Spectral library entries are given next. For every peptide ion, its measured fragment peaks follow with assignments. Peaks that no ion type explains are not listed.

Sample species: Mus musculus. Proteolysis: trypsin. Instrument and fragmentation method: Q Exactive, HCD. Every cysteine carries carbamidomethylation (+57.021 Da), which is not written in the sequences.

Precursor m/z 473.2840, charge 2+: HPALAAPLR
110.072:100 imm(H)
141.102:8 int. PA-CO
169.097:13 int. PA
175.119:14 y1
235.120:38 b2
288.145:30 b3-H2O
456.292:9 y4
464.280:90 precursor-H2O 2+
527.330:22 y5
640.415:13 y6
711.446:24 y7
808.507:43 y8
Estimated confidence: confident, 99%

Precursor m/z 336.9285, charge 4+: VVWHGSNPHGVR
110.072:100 imm(H)
159.092:35 imm(W)
171.149:37 a2
175.119:30 y1
195.089:16 int. HG
234.636:8 y4 2+
258.161:9 int. VW-CO
283.164:25 y5 2+
286.153:5 int. VW
320.831:52 y9 3+
324.143:9 int. WH
331.208:51 y3
382.855:9 y10 3+
396.161:5 int. HGSN
412.212:40 y8 2+
468.266:10 y4
480.740:33 y9 2+
565.318:9 y5
823.411:22 y8
Estimated confidence: confident, 99%

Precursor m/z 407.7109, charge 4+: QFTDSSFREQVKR
101.071:11 a1
102.055:6 imm(E)
112.087:2 imm(R-NH3)
120.081:100 imm(F)
147.077:8 int. SS-CO
175.071:13 int. SS
175.119:39 y1
189.087:19 int. TD-CO
199.071:5 int. TD-H2O
203.067:3 int. DS
217.082:18 int. TD
221.129:3 int. FT-CO
231.113:88 int. FT-H2O
248.139:3 a2
249.122:3 int. FT
258.124:10 b2-H2O
259.106:11 b2-NH3
286.187:3 y2-NH3
303.214:15 y2
350.533:6 y8 3+
350.867:7 y8 3+ isotope
359.170:12 b3-H2O
379.543:41 y9 3+
399.732:7 y6-NH3 2+
402.281:9 y3
403.208:55 precursor-H2O 4+
403.458:46 precursor-NH3 4+
417.887:21 y10 3+
451.568:12 y11 3+
473.268:11 y7-NH3 2+
474.198:25 b4-H2O
481.780:46 y7 2+
516.292:2 y8-H2O 2+
516.785:15 y8-NH3 2+
525.297:69 y8 2+
559.804:6 y9-H2O 2+
560.302:10 y9-NH3 2+
568.812:100 y9 2+
605.266:2 b10-NH3 2+
617.324:9 y10-H2O 2+
617.813:10 y10-NH3 2+
626.325:55 y10 2+
659.387:2 y5
676.849:11 y11 2+
Estimated confidence: confident, 99%

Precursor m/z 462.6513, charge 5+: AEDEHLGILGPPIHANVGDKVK
102.055:47 imm(E)
110.072:41 imm(H)
129.102:55 y1-H2O
130.086:27 y1-NH3
147.113:33 y1
173.092:100 a2
201.087:42 b2
246.181:21 y2
252.135:11 int. GPP
374.275:6 y3
382.135:19 int. DEH
400.219:5 int. VGDK
425.577:34 y12 3+
484.269:42 y9 2+
489.304:6 y4
495.219:11 int. DEHL
546.323:17 y5
580.328:5 y11-H2O 2+
589.338:76 y11 2+
629.347:5 y12-NH3 2+
632.348:4 int. PIHANV
637.864:65 y12 2+
645.391:4 y6
657.366:6 y13-H2O 2+
666.378:95 y13 2+
722.921:19 y14 2+
752.319:21 b7
759.437:5 y7
830.475:21 y8
865.401:16 b8
967.541:18 y9
1177.657:13 y11
Estimated confidence: confident, 99%